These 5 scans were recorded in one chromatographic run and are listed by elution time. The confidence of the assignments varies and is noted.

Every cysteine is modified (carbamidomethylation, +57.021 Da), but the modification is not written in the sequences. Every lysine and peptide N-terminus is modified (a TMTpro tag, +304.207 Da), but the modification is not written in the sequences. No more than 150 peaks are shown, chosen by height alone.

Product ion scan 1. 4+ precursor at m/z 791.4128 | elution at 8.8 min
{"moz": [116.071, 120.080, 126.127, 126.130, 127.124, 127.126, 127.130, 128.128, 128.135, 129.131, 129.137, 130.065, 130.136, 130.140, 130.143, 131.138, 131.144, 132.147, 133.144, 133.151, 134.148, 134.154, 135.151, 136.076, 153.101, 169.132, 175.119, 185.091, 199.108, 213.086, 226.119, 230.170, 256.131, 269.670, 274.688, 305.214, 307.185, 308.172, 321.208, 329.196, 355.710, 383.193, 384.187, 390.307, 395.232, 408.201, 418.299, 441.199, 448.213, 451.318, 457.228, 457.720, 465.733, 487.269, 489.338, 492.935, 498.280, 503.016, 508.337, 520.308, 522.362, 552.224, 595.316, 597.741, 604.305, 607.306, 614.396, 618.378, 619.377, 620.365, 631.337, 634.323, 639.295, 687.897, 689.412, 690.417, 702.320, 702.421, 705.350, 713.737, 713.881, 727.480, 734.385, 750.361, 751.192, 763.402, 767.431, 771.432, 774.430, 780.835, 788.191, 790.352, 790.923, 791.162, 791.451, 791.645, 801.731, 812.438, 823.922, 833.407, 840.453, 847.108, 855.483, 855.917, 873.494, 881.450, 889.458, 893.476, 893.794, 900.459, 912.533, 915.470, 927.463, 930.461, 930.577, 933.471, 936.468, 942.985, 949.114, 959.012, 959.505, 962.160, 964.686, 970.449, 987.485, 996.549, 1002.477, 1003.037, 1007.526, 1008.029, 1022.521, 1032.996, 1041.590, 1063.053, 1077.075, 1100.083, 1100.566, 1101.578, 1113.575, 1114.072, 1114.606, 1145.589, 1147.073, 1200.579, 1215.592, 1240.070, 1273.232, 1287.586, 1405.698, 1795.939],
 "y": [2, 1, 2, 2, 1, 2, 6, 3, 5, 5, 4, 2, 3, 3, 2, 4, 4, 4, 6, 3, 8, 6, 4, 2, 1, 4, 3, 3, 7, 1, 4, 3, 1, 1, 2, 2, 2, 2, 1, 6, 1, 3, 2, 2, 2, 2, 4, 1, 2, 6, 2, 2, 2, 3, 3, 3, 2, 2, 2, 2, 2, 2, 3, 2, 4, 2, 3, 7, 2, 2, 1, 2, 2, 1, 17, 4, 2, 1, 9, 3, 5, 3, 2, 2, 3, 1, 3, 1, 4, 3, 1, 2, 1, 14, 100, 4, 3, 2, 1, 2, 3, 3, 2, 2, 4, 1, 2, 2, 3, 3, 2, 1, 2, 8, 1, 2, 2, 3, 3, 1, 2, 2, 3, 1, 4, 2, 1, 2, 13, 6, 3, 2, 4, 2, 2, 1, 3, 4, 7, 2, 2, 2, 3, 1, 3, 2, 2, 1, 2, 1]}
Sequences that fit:
- LAEAPSPAPTPSPTPVEDLGPQTSTSPGR via the M+1 peak | 0.99
Ion assignments: 175.119 y1; 329.196 y3; 604.305 y6; 705.350 y7; 833.407 y8; 930.461 y9; 465.733 y9²⁺; 987.485 y10; 1100.566 y11; 1215.592 y12; 418.299 b1; 489.338 b2; 618.378 b3; 689.412 b4; 873.494 b6; 1041.590 b8; 408.201 y8-H2O²⁺; 457.228 y9-NH3²⁺; 970.449 y10-NH3; 855.483 b6-H2O; 390.307 a1; 791.162 precursor⁴⁺; 256.131 internal-APS; 383.193 internal-PTPS; 384.187 internal-GPQT; 441.199 internal-PVED; 639.295 internal-PTPVED; 305.214 tag ion; 126.127 tag reporter; 126.130 tag reporter; 127.124 tag reporter; 127.126 tag reporter; 127.130 tag reporter; 128.128 tag reporter; 128.135 tag reporter; 129.131 tag reporter; 129.137 tag reporter; 130.136 tag reporter; 130.140 tag reporter; 130.143 tag reporter; 131.138 tag reporter; 131.144 tag reporter; 132.147 tag reporter; 133.144 tag reporter; 133.151 tag reporter; 134.148 tag reporter; 134.154 tag reporter; 135.151 tag reporter; 619.377 b3 M+1; 690.417 b4 M+1; 1101.578 y11 M+1

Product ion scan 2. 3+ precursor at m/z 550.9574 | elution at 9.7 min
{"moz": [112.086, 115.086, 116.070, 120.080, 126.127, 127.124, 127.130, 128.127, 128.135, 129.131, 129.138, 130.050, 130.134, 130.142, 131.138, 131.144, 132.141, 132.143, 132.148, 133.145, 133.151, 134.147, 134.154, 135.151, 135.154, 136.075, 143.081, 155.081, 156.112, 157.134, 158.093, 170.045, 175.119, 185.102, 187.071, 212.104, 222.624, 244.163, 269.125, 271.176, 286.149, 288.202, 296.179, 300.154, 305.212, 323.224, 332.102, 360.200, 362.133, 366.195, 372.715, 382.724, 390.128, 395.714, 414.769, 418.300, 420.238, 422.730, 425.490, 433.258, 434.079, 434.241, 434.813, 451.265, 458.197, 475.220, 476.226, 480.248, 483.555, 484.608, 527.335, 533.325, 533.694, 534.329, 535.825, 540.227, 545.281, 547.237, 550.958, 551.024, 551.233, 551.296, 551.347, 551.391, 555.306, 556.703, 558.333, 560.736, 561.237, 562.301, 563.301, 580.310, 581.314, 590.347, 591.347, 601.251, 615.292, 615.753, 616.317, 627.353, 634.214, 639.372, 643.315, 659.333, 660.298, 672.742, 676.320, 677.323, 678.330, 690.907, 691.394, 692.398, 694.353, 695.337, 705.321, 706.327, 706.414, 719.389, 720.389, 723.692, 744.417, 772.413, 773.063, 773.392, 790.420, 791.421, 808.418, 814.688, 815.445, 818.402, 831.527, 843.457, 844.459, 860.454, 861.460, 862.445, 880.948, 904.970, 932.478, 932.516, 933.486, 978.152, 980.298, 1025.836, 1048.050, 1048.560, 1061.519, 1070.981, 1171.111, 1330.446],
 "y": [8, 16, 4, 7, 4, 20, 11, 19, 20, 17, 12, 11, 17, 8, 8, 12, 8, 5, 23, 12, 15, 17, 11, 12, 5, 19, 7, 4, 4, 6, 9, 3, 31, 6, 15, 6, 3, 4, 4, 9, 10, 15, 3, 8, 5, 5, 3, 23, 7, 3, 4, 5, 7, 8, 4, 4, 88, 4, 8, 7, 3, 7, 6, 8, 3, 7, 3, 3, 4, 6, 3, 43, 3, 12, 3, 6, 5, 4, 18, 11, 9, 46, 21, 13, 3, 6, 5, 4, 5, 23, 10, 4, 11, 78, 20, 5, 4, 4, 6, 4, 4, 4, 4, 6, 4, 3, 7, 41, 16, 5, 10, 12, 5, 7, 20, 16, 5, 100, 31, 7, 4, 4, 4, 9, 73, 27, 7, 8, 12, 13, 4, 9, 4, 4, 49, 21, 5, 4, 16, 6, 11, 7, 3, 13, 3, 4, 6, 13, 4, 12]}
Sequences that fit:
- DLGEAALN[Ammonia-loss]EYLR | 0.75
- something else | 0.25
Ion assignments: 175.119 y1; 288.202 y2; 451.265 y3; 580.310 y4; 677.323 y5; 395.714 y6²⁺; 932.478 y8; 1061.519 y9; 616.317 y11²⁺; 420.238 b1; 533.325 b2; 590.347 b3; 719.389 b4; 790.420 b5; 861.460 b6; 158.093 y1-NH3; 271.176 y2-NH3; 433.258 y3-H2O; 434.241 y3-NH3; 562.301 y4-H2O; 660.298 y5-NH3; 773.392 y6-NH3; 772.413 b5-H2O; 843.457 b6-H2O; 691.394 a4; 545.281 precursor-NH3³⁺; 550.958 precursor³⁺; 115.086 internal-AA-CO; 143.081 internal-AA; 187.071 internal-GE; 300.154 internal-LGE; 390.128 internal-N[Ammonia-loss]EY; 112.086 imm R-NH3; 136.075 imm Y; 305.212 tag ion; 126.127 tag reporter; 127.124 tag reporter; 127.130 tag reporter; 128.127 tag reporter; 128.135 tag reporter; 129.131 tag reporter; 129.138 tag reporter; 130.134 tag reporter; 130.142 tag reporter; 131.138 tag reporter; 131.144 tag reporter; 132.141 tag reporter; 132.143 tag reporter; 132.148 tag reporter; 133.145 tag reporter; 133.151 tag reporter; 134.147 tag reporter; 134.154 tag reporter; 135.151 tag reporter; 135.154 tag reporter; 534.329 b2 M+1; 563.301 y4-H2O M+1; 591.347 b3 M+1; 678.330 y5 M+1; 720.389 b4 M+1; 791.421 b5 M+1; 844.459 b6-H2O M+1; 933.486 y8 M+1

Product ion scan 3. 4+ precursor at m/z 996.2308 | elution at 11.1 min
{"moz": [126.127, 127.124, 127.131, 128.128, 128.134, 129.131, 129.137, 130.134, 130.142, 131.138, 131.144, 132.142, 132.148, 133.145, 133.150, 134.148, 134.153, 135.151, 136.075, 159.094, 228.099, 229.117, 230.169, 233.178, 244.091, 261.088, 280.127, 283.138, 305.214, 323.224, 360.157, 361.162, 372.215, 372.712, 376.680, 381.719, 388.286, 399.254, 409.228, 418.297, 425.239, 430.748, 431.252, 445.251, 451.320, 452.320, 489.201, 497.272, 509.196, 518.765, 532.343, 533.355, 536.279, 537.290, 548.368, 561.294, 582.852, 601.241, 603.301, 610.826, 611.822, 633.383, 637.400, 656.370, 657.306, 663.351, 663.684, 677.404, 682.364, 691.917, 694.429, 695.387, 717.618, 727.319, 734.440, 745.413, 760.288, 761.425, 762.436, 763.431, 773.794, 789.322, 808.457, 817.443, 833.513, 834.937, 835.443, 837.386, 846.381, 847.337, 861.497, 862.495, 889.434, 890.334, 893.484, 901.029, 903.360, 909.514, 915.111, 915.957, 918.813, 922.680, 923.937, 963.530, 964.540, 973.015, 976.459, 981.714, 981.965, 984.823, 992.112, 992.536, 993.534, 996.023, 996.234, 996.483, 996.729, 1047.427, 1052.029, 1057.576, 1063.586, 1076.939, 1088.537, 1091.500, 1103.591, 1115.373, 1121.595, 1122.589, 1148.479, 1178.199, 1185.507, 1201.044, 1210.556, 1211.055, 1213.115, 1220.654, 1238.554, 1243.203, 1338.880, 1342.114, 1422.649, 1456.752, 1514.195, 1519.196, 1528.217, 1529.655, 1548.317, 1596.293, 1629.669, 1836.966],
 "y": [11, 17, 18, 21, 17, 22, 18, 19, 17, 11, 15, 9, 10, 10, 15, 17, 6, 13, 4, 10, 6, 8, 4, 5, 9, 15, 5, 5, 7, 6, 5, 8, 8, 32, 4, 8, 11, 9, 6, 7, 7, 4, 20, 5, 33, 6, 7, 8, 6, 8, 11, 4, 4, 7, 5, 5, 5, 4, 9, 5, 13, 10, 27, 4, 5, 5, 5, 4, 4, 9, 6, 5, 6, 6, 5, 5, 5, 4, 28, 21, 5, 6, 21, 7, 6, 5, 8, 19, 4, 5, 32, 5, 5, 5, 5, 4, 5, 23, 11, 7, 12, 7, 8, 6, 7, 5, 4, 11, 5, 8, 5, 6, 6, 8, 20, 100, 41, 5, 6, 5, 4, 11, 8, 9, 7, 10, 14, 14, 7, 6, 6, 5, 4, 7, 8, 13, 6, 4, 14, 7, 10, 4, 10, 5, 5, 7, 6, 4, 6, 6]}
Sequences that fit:
- INTEVMEVENVEDGTADYHSNGYTVTNGWK via the M+1 peak | 0.90
Ion assignments: 451.320 y1; 637.400 y2; 694.429 y3; 808.457 y4; 909.514 y5; 915.957 y13²⁺; 418.297 b1; 532.343 b2; 633.383 b3; 762.436 b4; 861.497 b5; 992.536 b6; 1121.595 b7; 1220.654 b8; 677.404 y3-NH3; 1201.044 y19-H2O²⁺; 745.413 b4-NH3; 1103.591 b7-H2O; 1528.217 b25-NH3²⁺; 734.440 a4; 964.540 a6; 360.157 internal-EVM; 489.201 internal-EVME; 136.075 imm Y; 159.094 imm W; 305.214 tag ion; 126.127 tag reporter; 127.124 tag reporter; 127.131 tag reporter; 128.128 tag reporter; 128.134 tag reporter; 129.131 tag reporter; 129.137 tag reporter; 130.134 tag reporter; 130.142 tag reporter; 131.138 tag reporter; 131.144 tag reporter; 132.142 tag reporter; 132.148 tag reporter; 133.145 tag reporter; 133.150 tag reporter; 134.148 tag reporter; 134.153 tag reporter; 135.151 tag reporter; 452.320 y1 M+1; 862.495 b5 M+1; 993.534 b6 M+1; 1122.589 b7 M+1

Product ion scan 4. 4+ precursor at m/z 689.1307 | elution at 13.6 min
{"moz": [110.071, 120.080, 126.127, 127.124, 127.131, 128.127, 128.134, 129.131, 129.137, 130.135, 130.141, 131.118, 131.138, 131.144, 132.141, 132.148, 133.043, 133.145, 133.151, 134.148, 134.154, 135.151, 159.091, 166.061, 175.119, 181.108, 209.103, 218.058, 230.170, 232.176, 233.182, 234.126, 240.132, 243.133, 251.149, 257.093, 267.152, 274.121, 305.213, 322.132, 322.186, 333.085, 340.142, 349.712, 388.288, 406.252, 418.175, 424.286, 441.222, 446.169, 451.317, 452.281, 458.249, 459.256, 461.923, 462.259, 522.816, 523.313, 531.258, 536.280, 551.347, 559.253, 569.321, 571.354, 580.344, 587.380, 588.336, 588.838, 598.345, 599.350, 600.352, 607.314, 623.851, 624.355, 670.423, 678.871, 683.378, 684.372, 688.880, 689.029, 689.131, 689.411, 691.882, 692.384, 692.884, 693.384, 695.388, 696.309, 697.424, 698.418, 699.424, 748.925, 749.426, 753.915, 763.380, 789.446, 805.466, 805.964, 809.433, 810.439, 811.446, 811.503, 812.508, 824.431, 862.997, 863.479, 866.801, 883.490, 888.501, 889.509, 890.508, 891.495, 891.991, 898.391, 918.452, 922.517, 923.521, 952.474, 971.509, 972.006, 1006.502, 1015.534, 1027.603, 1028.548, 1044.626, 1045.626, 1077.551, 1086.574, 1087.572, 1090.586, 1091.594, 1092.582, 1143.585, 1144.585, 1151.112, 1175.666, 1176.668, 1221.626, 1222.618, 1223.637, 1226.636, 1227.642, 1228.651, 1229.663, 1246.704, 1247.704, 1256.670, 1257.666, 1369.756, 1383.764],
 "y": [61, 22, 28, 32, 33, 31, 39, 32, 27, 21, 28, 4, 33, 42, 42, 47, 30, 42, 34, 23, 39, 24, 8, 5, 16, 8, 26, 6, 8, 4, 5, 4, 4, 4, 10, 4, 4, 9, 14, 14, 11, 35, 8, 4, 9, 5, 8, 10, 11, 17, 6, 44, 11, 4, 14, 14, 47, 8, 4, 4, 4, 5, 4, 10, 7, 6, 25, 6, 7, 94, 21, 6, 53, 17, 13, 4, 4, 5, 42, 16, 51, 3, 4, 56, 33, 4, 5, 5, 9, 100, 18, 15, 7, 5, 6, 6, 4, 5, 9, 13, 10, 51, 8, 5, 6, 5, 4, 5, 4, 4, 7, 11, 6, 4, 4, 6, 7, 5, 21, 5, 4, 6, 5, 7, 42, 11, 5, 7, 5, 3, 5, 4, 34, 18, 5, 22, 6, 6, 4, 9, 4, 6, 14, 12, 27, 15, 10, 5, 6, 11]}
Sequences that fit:
- FFVLCGDLIHAMPGKPWR via the M+1 peak | 0.99
Ion assignments: 175.119 y1; 458.249 y3; 1044.626 y6; 522.816 y6²⁺; 1175.666 y7; 588.336 y7²⁺; 1246.704 y8; 623.851 y8²⁺; 1383.764 y9; 692.384 y9²⁺; 461.923 y9³⁺; 748.925 y10²⁺; 805.466 y11²⁺; 891.495 y13²⁺; 971.509 y14²⁺; 1151.112 y17²⁺; 452.281 b1; 599.350 b2; 698.418 b3; 811.503 b4; 1028.548 b6; 1143.585 b7; 1256.670 b8; 1369.756 b9; 753.915 b10²⁺; 441.222 y3-NH3; 1027.603 y6-NH3; 424.286 a1; 571.354 a2; 670.423 a3; 684.372 precursor-H2O⁴⁺; 688.880 precursor⁴⁺; 181.108 internal-HA-CO; 209.103 internal-HA; 218.058 internal-CG; 251.149 internal-IH; 274.121 internal-LC; 322.186 internal-IHA; 333.085 internal-CGD; 340.142 internal-HAM; 446.169 internal-LCGD; 587.380 internal-PGK; 110.071 imm H; 120.080 imm F; 133.043 imm C(cam); 159.091 imm W; 305.213 tag ion; 126.127 tag reporter; 127.124 tag reporter; 127.131 tag reporter; 128.127 tag reporter; 128.134 tag reporter; 129.131 tag reporter; 129.137 tag reporter; 130.135 tag reporter; 130.141 tag reporter; 131.138 tag reporter; 131.144 tag reporter; 132.141 tag reporter; 132.148 tag reporter; 133.145 tag reporter; 133.151 tag reporter; 134.148 tag reporter; 134.154 tag reporter; 135.151 tag reporter; 459.256 y3 M+1; 462.259 y9³⁺ M+1; 588.838 y7²⁺ M+1; 600.352 b2 M+1; 624.355 y8²⁺ M+1; 689.131 precursor⁴⁺ M+1; 692.884 y9²⁺ M+1; 693.384 y9²⁺ M+2; 699.424 b3 M+1; 749.426 y10²⁺ M+1; 805.964 y11²⁺ M+1; 812.508 b4 M+1; 891.991 y13²⁺ M+1; 972.006 y14²⁺ M+1; 1045.626 y6 M+1; 1144.585 b7 M+1; 1176.668 y7 M+1; 1247.704 y8 M+1; 1257.666 b8 M+1

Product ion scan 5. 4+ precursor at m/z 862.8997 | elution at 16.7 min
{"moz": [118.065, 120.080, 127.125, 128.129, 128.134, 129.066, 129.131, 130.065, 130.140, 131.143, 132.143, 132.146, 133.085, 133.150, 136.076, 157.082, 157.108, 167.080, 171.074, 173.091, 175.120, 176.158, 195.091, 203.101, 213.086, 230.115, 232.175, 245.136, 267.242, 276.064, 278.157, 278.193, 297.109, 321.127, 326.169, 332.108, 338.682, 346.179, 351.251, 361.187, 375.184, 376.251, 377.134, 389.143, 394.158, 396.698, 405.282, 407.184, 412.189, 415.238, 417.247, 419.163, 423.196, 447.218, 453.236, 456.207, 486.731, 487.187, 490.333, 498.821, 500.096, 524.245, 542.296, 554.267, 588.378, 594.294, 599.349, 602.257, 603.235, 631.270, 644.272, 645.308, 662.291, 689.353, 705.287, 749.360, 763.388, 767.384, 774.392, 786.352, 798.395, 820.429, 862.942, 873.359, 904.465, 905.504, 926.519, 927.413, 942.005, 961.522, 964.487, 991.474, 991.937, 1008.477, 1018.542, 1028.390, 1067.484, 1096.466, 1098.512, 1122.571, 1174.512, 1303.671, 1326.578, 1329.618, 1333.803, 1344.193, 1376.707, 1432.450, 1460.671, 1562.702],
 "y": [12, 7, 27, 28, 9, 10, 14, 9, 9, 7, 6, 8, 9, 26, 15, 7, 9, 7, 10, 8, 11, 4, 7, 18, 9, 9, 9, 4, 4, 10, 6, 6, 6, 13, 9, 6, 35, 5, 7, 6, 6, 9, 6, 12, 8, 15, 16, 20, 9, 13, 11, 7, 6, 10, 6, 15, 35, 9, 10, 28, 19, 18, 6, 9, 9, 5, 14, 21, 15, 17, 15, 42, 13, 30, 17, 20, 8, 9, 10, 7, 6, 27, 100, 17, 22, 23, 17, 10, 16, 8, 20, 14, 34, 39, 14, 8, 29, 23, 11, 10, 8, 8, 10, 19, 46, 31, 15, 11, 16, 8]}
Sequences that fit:
- EEDAASTLVTGSEYETMLTEIMSMGYER via the M+1 peak | 0.90
Ion assignments: 175.120 y1; 524.245 y4; 873.359 y7; 1329.618 y11; 1460.671 y12; 927.413 y15²⁺; 991.937 y16²⁺; 749.360 b4; 1008.477 b7; 157.108 y1-H2O; 1303.671 b10-H2O; 136.076 imm Y; 127.125 tag reporter; 128.129 tag reporter; 128.134 tag reporter; 129.131 tag reporter; 130.140 tag reporter; 131.143 tag reporter; 132.143 tag reporter; 132.146 tag reporter; 133.150 tag reporter

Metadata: The biological material was derived from Homo sapiens. Post-mortem spinal cord tissue from C9orf72 ALS patients treated with the antisense oligonucleotide BIIB078, untreated C9orf72 ALS cases and controls was profiled by global proteomics to assess target engagement and proteome changes. Samples were TMT-multiplexed in two batches, each fractionated offline by high-pH reversed-phase chromatography. Experimental condition: run type: fraction series; material: spinal cord tissue; extract: high-pH reversed-phase peptide fraction; fraction: 62. The enzyme used for digestion was trypsin. MS instrument: Orbitrap Astral | fragmentation: HCD.